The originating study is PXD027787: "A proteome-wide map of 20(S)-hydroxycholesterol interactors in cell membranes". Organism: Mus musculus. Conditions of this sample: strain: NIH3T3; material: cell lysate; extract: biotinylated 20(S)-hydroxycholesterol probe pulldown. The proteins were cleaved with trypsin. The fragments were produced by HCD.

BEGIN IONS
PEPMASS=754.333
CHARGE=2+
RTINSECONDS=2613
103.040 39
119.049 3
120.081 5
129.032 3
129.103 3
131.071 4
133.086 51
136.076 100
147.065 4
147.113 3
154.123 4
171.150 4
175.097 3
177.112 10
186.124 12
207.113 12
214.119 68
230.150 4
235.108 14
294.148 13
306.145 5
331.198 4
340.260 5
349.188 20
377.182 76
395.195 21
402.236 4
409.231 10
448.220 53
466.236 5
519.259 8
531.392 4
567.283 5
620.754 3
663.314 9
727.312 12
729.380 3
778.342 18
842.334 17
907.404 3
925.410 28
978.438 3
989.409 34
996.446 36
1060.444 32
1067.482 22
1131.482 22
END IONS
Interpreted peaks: 147.113 is y1, 294.148 is y2, 395.195 is y3, 466.236 is y4, 567.283 is y5, 727.312 is y6, 842.334 is y7, 989.409 is y8, 1060.444 is y9, 1131.482 is y10, 214.119 is b2, 377.182 is b3, 448.220 is b4, 519.259 is b5, 129.103 is y1-H2O, 230.150 is y2-CH4SO, 331.198 is y3-CH4SO, 402.236 is y4-CH4SO, 663.314 is y6-CH4SO, 778.342 is y7-CH4SO, 925.410 is y8-CH4SO, 996.446 is y9-CH4SO, 1067.482 is y10-CH4SO, 186.124 is a2, 349.188 is a3, 207.113 is int(YA-CO), 235.108 is int(YA), 306.145 is int(YAA), 120.081 is F immonium, 136.076 is Y immonium
Call: [Carbamyl]-GLYAAFDC[Carbamidomethyl]TATM[Oxidation]K - highly likely
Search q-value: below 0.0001
Observed mass: 1506.651 Da
Order taken from the database: G1-L2